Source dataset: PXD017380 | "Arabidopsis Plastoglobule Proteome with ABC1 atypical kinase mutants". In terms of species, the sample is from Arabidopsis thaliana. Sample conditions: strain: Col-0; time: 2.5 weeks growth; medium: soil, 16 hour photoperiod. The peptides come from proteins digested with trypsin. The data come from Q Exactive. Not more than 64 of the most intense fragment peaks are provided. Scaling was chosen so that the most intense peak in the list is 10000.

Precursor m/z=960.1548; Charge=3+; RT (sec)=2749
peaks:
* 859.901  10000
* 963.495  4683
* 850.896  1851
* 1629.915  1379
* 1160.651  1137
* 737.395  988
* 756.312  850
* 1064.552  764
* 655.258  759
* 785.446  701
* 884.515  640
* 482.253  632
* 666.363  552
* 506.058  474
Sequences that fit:
- YLPLFWQLVPPSEEDTPEASAAYVR | tentative, 60%
Observed mass: 2877.443 Da
Annotation: {"y9^2+": 482.253, "internal-PPSEED": 655.258, "y6": 666.363, "y7": 737.395, "y16-H2O^2+": 850.896, "y16^2+": 859.901, "y9": 963.495, "y10": 1064.552, "b9": 1160.651}